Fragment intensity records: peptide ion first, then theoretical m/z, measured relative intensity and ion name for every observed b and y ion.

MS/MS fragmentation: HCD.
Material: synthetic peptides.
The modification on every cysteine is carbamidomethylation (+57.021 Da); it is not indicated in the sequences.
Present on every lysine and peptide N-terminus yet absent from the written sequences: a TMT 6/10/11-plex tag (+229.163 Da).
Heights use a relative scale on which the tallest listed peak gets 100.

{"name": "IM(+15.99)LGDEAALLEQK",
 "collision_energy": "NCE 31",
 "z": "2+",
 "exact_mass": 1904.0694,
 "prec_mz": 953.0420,
 "peak_list": [[343.254,100,"b1"],[376.276,71,"y1"],[490.290,37,"b2"],[504.334,91,"y2"],[603.374,18,"b3"],[633.377,69,"y3"],[660.395,8,"b4"],[746.461,55,"y4"],[775.422,39,"b5"],[859.545,38,"y5"],[904.465,19,"b6"],[930.582,37,"y6"],[975.502,17,"b7"],[1001.619,36,"y7"],[1046.539,25,"b8"],[1130.662,64,"y8"],[1159.623,23,"b9"],[1245.689,13,"y9"],[1272.707,13,"b10"],[1302.710,45,"y10"],[1401.750,17,"b11"],[1415.794,25,"y11"],[1529.808,6,"b12"],[1562.830,13,"y12"]]}

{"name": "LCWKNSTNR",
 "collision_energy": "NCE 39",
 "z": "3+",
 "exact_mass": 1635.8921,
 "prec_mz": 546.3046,
 "peak_list": [[175.119,100,"y1"],[289.162,10,"y2"],[343.254,41,"b1"],[390.210,7,"y3"],[474.775,7,"y6²⁺"],[477.242,11,"y4"],[503.285,31,"b2"],[523.815,58,"b4²⁺"],[567.815,19,"y7²⁺"],[580.836,40,"b5²⁺"],[591.284,17,"y5"],[624.352,27,"b6²⁺"],[647.830,51,"y8²⁺"],[674.876,16,"b7²⁺"],[689.364,7,"b3"],[731.897,53,"b8²⁺"],[1294.652,2,"y8"]]}

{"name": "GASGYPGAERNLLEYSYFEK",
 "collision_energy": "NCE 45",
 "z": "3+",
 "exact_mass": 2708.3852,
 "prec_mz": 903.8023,
 "peak_list": [[120.081,18,"imm. F"],[287.192,32,"b1"],[358.229,21,"b2"],[376.276,77,"y1"],[445.261,29,"b3"],[502.282,70,"b4"],[505.318,25,"y2"],[588.304,7,"b10²⁺"],[645.325,6,"b11²⁺"],[652.387,25,"y3"],[665.346,100,"b5"],[758.409,4,"b13²⁺"],[815.450,9,"y4"],[819.420,23,"b7"],[822.931,10,"b14²⁺"],[890.457,23,"b8"],[902.482,16,"y5"],[947.978,4,"b16²⁺"],[1019.500,11,"b9"],[1065.545,7,"y6"],[1194.588,4,"y7"],[1307.672,4,"y8"]]}

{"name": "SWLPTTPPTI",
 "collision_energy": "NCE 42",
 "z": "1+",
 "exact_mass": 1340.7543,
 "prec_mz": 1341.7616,
 "peak_list": [[233.150,9,"y2"],[317.202,100,"b1"],[330.202,20,"y3"],[427.255,25,"y4"],[503.282,80,"b2"],[616.366,32,"b3"],[713.418,2,"b4"],[814.466,3,"b5"]]}

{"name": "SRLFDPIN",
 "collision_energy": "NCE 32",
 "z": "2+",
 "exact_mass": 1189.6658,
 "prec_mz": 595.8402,
 "peak_list": [[133.061,3,"y1"],[343.198,6,"y3"],[424.745,100,"b5²⁺"],[473.271,7,"b6²⁺"],[529.813,15,"b7²⁺"],[848.483,8,"b5"],[1058.620,1,"b7"]]}

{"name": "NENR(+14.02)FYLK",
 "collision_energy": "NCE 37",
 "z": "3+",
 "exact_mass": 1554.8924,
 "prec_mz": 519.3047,
 "peak_list": [[245.184,1,"y2²⁺"],[326.715,2,"y3²⁺"],[344.213,33,"b1"],[376.276,91,"y1"],[379.211,24,"b4²⁺"],[452.746,6,"b5²⁺"],[473.256,59,"b2"],[489.360,100,"y2"],[534.277,11,"b6²⁺"],[542.329,53,"y6²⁺"],[587.299,25,"b3"],[590.819,6,"b7²⁺"],[606.851,6,"y7²⁺"],[652.423,63,"y3"],[799.492,35,"y4"]]}

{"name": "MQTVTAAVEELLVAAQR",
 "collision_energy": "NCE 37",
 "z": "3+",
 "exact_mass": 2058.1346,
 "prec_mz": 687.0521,
 "peak_list": [[175.119,20,"y1"],[303.178,11,"y2"],[361.211,6,"b1"],[374.215,33,"y3"],[445.252,64,"y4"],[489.269,10,"b2"],[544.320,84,"y5"],[590.317,26,"b3"],[657.404,70,"y6"],[689.385,32,"b4"],[770.488,35,"y7"],[790.433,28,"b5"],[861.470,44,"b6"],[899.531,34,"y8"],[932.507,100,"b7"],[1028.573,43,"y9"],[1031.576,27,"b8"],[1127.642,14,"y10"],[1160.618,7,"b9"],[1198.679,5,"y11"],[1269.716,1,"y12"],[1289.661,13,"b10"],[1370.764,3,"y13"],[1402.745,2,"b11"]]}

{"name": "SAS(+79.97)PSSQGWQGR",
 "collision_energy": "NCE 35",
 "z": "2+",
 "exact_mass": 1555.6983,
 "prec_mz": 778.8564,
 "peak_list": [[175.119,31,"y1"],[232.140,13,"y2"],[317.202,48,"b1"],[360.199,12,"y3"],[388.239,39,"b2"],[546.278,5,"y4"],[555.238,6,"b3"],[603.300,17,"y5"],[731.358,16,"y6"],[818.390,14,"y7"],[905.422,4,"y8"],[1002.475,100,"y9"],[1011.435,5,"b8"]]}

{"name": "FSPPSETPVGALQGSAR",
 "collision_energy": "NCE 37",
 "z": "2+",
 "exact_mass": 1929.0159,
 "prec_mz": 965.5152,
 "peak_list": [[175.119,30,"y1"],[246.156,5,"y2"],[333.188,4,"y3"],[377.239,100,"b1"],[390.210,13,"y4"],[464.271,78,"b2"],[478.270,1,"y10²⁺"],[518.268,9,"y5"],[561.323,4,"b3"],[631.352,9,"y6"],[685.357,2,"y14²⁺"],[702.389,6,"y7"],[733.884,3,"y15²⁺"],[745.408,5,"b5"],[759.411,16,"y8"],[858.479,5,"y9"],[874.451,13,"b6"],[955.532,41,"y10"],[975.498,14,"b7"],[1056.580,18,"y11"],[1171.620,1,"b9"],[1185.622,5,"y12"],[1228.641,2,"b10"],[1272.654,8,"y13"],[1299.678,2,"b11"],[1369.707,15,"y14"],[1466.760,13,"y15"],[1553.792,6,"y16"],[1755.911,3,"b16"]]}

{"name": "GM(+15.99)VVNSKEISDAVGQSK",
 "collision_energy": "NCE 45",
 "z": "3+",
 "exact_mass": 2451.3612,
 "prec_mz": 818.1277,
 "peak_list": [[287.192,65,"b1"],[376.276,94,"y1"],[434.227,17,"b2"],[463.308,75,"y2"],[533.295,7,"b3"],[591.366,20,"y3"],[632.364,8,"b4"],[648.388,100,"y4"],[660.373,8,"b8²⁺"],[747.456,36,"y5"],[810.472,7,"y11²⁺"],[818.493,86,"y6"],[911.010,4,"y13²⁺"],[933.520,18,"y7"],[960.544,6,"y14²⁺"],[1020.552,37,"y8"],[1083.596,4,"y16²⁺"],[1133.636,16,"y9"],[1262.679,7,"y10"]]}

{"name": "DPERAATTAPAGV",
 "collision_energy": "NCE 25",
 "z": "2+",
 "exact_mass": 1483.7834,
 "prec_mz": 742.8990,
 "peak_list": [[175.108,2,"y2"],[246.145,2,"y3"],[343.198,73,"y4"],[345.197,100,"b1"],[414.235,10,"y5"],[435.238,2,"b6²⁺"],[485.761,2,"b7²⁺"],[536.285,8,"b8²⁺"],[571.292,6,"b3"],[571.804,31,"b9²⁺"],[620.330,14,"b10²⁺"],[655.849,44,"b11²⁺"],[684.359,31,"b12²⁺"],[727.394,3,"b4"],[798.431,4,"b5"],[869.468,1,"b6"],[914.505,4,"y10"],[970.516,2,"b7"],[1071.563,3,"b8"],[1140.601,40,"y12"],[1142.600,29,"b9"]]}

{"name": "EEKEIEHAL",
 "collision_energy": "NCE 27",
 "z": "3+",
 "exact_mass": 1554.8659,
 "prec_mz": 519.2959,
 "peak_list": [[132.102,7,"y1"],[203.139,25,"y2"],[340.198,14,"y3"],[423.260,3,"b3²⁺"],[469.241,3,"y4"],[487.782,21,"b4²⁺"],[544.324,18,"b5²⁺"],[608.845,100,"b6²⁺"],[677.374,21,"b7²⁺"]]}

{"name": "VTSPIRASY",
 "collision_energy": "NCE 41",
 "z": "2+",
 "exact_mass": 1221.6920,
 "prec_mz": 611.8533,
 "peak_list": [[182.081,20,"y1"],[269.113,10,"y2"],[329.239,27,"b1"],[430.286,26,"b2"],[442.282,18,"b6²⁺"],[477.800,3,"b7²⁺"],[496.251,5,"y4"],[517.318,100,"b3"],[521.316,5,"b8²⁺"],[609.336,4,"y5"],[706.388,17,"y6"],[727.455,28,"b5"],[793.420,13,"y7"],[894.468,38,"y8"]]}